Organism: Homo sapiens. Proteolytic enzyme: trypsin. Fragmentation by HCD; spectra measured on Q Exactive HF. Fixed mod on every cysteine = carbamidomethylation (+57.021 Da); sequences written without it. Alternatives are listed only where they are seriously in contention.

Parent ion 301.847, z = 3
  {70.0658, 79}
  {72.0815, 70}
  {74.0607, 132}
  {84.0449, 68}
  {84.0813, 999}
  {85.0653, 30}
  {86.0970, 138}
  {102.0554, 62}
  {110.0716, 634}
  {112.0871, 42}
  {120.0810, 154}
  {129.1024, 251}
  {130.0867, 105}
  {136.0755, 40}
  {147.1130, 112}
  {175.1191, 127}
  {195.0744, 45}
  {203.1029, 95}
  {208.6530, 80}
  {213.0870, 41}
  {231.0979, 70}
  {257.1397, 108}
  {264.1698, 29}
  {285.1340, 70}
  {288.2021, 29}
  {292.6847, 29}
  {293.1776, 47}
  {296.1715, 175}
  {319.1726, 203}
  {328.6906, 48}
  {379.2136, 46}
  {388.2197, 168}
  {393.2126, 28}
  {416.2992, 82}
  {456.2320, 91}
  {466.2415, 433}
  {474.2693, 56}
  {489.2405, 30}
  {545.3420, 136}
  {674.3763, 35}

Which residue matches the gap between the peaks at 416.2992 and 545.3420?
Observed difference: 129.0428. Matching residue: glutamate (E). Residue mass: 129.0426.

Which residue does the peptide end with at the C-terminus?
Lysine, i.e. K.

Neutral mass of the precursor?
Mass (neutral) 902.519 Da, computed as (m/z − 1.00728) × 3.

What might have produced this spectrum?
1. KTEELRK (very high, 98%)

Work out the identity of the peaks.
- y1++, 74.0607
- immonium E-H2O, 84.0449
- immonium K-NH3, 84.0813
- immonium L/I, 86.0970
- immonium E, 102.0554
- immonium R-NH3, 112.0871
- y1-H2O+, 129.1024
- y1-NH3+, 130.0867
- y1+, 147.1130
- y3++, 208.6530
- y4-H2O++, 264.1698
- precursor-NH3+++, 296.1715
- y5-H2O++, 328.6906
- b6++, 379.2136
- y6++, 388.2197
- y3+, 416.2992
- y4+, 545.3420

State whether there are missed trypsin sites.
2 missed: after K1 and R6.